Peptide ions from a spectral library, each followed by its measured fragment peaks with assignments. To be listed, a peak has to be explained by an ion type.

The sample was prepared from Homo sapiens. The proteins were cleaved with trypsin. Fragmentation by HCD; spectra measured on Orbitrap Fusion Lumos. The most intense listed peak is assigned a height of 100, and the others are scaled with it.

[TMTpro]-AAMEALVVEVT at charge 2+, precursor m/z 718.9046
120.065 2 y1
171.149 4 int(VV-CO)
199.144 3 int(VV)
201.123 9 y2-H2O
219.134 4 y2
229.118 8 int(VE)
305.214 1 tag ion
328.187 3 int(VVE)
332.128 1 int(AME)
376.252 4 b1
447.288 7 b2
578.329 10 b3
679.377 1 a4
707.371 25 b4
750.411 2 a5
778.409 100 b5
863.497 5 a6
891.492 68 b6
962.567 1 a7
972.557 1 b7-H2O
990.561 17 b7
1089.632 2 b8
1218.670 1 b9
Confidence in the match: high

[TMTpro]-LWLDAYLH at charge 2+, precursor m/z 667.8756
110.071 34 imm. H
136.076 28 imm. Y
156.077 100 y1
159.092 3 imm. W
229.118 5 int(LD)
251.151 4 y2-H2O
269.161 18 y2
305.215 7 tag ion
390.304 4 a1
415.198 5 int(WLD)
418.299 33 b1
432.225 3 y3
463.216 2 int(LDAY)
503.261 2 y4
576.384 5 a2
604.378 28 b2
717.463 10 b3
832.489 56 b4
875.534 5 a5
903.526 60 b5
917.454 3 y7
1038.594 14 a6
1066.589 36 b6
Confidence in the match: fairly high
Runners-up: [TMTpro]-IWLDAYLH - very low